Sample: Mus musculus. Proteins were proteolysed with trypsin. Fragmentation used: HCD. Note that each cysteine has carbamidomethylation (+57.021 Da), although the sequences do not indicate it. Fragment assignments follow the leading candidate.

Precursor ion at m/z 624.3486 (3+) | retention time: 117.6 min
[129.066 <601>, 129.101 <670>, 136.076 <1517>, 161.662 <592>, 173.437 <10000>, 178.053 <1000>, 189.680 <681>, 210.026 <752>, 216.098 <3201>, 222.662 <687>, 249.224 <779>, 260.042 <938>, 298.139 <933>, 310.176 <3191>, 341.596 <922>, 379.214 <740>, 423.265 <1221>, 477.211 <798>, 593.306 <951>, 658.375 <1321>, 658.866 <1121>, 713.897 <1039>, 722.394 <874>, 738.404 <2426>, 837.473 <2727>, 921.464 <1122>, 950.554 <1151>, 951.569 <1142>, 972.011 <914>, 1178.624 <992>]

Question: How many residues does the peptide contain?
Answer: 16 residues long.

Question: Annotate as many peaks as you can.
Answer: 129.101 -> y1-H2O, 136.076 -> imm Y, 216.098 -> b2, 298.139 -> b3-NH3, 310.176 -> y2, 423.265 -> y3, 658.375 -> y11 2+, 722.394 -> y12 2+, 738.404 -> y6, 837.473 -> y7, 921.464 -> b8, 950.554 -> y8

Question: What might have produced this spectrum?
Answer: TNVIQHDLLVDSLIYK (near certain, 99%)

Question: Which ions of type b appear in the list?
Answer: b2 and b8.

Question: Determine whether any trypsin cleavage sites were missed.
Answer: Zero missed sites.